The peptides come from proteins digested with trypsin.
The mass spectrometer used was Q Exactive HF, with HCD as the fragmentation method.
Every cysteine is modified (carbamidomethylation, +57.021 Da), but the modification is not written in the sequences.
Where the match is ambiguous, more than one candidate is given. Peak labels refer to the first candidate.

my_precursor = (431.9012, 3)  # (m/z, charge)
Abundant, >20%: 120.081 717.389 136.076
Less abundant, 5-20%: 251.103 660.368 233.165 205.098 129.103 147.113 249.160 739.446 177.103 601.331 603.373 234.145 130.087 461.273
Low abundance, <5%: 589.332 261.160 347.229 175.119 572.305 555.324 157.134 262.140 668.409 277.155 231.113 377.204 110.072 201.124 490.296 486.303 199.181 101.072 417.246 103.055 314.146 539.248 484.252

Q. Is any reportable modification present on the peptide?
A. No reportable modification.

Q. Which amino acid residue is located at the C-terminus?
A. Residue: lysine (K).

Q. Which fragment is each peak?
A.
147.113 → y1 +K
347.229 → y3 +TV
555.324 → y5 +AH
668.409 → y6 +L
739.446 → y7 +A
129.103 → y1-H2O
130.087 → y1-NH3
251.103 → a2
461.273 → internal YLAL
110.072 → immonium H
136.076 → immonium Y

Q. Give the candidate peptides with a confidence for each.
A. DYYLALAHTVK
Reliability: 0.99

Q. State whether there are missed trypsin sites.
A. Missed sites: 0.

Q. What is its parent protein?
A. Alpha-1,4 glucan phosphorylase (LOC116296092, A0A6P8HU41, Actinia tenebrosa), residues 52 to 62.

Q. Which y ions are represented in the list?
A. y1, y3, y5, y6 and y7.